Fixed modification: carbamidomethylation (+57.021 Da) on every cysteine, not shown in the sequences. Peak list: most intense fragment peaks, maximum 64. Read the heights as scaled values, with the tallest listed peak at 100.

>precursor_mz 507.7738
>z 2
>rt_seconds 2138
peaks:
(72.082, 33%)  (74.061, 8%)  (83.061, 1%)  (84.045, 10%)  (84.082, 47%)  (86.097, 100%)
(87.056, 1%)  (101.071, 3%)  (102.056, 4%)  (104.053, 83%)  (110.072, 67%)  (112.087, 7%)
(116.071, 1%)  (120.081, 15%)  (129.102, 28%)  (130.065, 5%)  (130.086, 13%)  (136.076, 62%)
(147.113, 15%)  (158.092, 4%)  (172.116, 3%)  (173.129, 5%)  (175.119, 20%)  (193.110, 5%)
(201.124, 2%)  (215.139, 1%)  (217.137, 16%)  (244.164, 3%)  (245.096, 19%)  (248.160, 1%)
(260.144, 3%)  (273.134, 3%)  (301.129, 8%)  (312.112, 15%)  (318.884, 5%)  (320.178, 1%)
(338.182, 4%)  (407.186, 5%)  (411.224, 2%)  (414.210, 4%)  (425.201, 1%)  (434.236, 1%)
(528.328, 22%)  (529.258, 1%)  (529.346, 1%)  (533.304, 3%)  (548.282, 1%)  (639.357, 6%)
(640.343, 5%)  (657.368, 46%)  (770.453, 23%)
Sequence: (ac)-AMIEQRPK [0.99]
Modifications: acetylation on the N-terminus; Calculated monoisotopic mass: 1013.5328 Da; Bonds covered: 5 of 7; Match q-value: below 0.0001; Protein match: Pyruvate kinase (AXX17_At5g55530, A0A178UH02); Position in protein: 2-9; Taxon: Arabidopsis thaliana
Fragment ions: y1 (147.113); y2 (244.164); y4 (528.328); y5 (657.368); y6 (770.453); b2 (245.096); y1-H2O (129.102); y1-NH3 (130.086); y5-H2O (639.357); y5-NH3 (640.343); internal EQR (414.210); imm. E-H2O (84.045); imm. K-NH3 (84.082); imm. L/I (86.097); imm. Q (101.071); imm. E (102.056); imm. M (104.053); imm. R-NH3 (112.087)

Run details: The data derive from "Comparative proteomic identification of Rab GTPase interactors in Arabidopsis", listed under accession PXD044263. Sample origin: Arabidopsis thaliana. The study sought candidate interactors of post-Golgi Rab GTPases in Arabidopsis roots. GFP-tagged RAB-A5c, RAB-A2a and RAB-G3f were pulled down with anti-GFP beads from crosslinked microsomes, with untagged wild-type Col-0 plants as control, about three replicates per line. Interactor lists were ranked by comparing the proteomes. Recorded for this sample: strain: Col-0; material: roots; treatment: naphthyl acetic acid; dose: 5 µM; time: 3 days after treatment (17 days growth); medium: 0.3x Murashige and Skoog, 1% sucrose, liquid; extract: anti-GFP co-immunoprecipitation of crosslinked microsomes. The proteins were cleaved with trypsin. What were the spectra measured on? Q Exactive.